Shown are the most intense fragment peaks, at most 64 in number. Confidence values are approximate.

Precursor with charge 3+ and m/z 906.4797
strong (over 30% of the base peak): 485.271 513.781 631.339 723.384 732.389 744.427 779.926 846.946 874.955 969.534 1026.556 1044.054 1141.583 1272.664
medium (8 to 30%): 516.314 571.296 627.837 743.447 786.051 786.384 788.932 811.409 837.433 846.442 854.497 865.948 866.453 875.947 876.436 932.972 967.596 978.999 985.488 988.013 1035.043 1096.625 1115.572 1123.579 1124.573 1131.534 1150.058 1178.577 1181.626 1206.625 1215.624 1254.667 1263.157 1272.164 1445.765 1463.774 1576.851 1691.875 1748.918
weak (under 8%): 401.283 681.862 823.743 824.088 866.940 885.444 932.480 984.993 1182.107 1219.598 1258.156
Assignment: ALTAIAEALLEHETLDGPQIDDLIR - 99%
Error: -4.1 ppm
Backbone bonds with an ion: 14 of 24
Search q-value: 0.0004
Neutral mass: 2716.417 Da
Residues whose order the peaks leave open: A1-I5, A6-L9, L10-E11, H12-E13, P18-Q19
Annotated peaks: 779.93 is b15-H2O^2+ | 1141.58 is y10 | 631.34 is y5 | 1272.66 is b24^2+ iso1 | 1026.56 is y9 | 732.39 is b14^2+ | 485.27 is y8^2+ | 969.53 is y8 | 1044.05 is b20^2+ | 723.38 is b14-H2O^2+ | 744.43 is y6 | 513.78 is y9^2+ | 874.96 is b17^2+ | 846.95 is b16^2+ iso1 | 846.44 is b16^2+ | 1272.16 is b24^2+ | 1576.85 is b15 | 1124.57 is y20^2+ | 1691.88 is b16 | 854.50 is b9 | 788.93 is b15^2+ | 571.30 is y10^2+ | 627.84 is y11^2+ | 1463.77 is b14 | 1254.67 is y11 | 1215.62 is b23^2+ | 1035.04 is b20-H2O^2+ | 1263.16 is b24-H2O^2+ | 1748.92 is b17 | 516.31 is y4 | 1123.58 is y10-H2O | 837.43 is b16-H2O^2+ | 1096.63 is b11 | 866.45 is b17-H2O^2+ iso1 | 811.41 is y14^2+ | 865.95 is b17-H2O^2+ | 1115.57 is y20-H2O^2+ | 979.00 is b19-NH3^2+ | 1445.77 is b14-H2O | 1206.63 is b23-H2O^2+ | 932.48 is y16^2+ | 1258.16 is y23-H2O^2+ | 401.28 is y3 | 681.86 is b13^2+

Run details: The proteins were cleaved with trypsin. These are CID spectra acquired on LTQ Orbitrap Velos.